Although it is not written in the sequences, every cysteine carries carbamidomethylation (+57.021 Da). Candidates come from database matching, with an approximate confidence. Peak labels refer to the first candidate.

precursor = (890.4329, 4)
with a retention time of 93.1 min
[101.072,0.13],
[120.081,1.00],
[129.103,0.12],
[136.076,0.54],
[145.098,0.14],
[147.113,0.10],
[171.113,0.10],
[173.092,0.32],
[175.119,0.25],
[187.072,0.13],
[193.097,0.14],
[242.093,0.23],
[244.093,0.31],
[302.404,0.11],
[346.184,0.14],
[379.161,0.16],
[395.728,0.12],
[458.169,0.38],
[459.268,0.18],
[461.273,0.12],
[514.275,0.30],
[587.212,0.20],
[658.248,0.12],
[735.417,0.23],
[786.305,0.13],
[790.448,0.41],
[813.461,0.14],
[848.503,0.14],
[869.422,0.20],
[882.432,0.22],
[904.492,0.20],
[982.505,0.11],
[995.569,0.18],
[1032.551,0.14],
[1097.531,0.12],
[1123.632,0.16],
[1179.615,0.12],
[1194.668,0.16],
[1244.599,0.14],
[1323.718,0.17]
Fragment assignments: [(175.119, "y1 +R"), (790.448, "y6"), (395.728, "y6^2"), (904.492, "y7 +N"), (1032.551, "y8 +Q"), (1179.615, "y9 +F"), (173.092, "b2 +TA"), (145.098, "a2"), (101.072, "imm. Q"), (120.081, "imm. F"), (136.076, "imm. Y")]
Top candidate: TAVSCLSQNDWK(gg)LDVATDNFFQNPELYIR
P(correct): 60%
Competing matches: anything else (40%)

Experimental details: Organism: Homo sapiens. Recorded for this sample: strain: U2OS; material: cells; treatment: MG132 (proteasome inhibitor); dose: 10 µM; time: 4 h; medium: DMEM with 10% fetal bovine serum; extract: diGly (K-ε-GG) antibody enrichment; fraction: pool P1. Protein digestion was performed with trypsin. The fragmentation method was HCD, and the measurements were made on Q Exactive.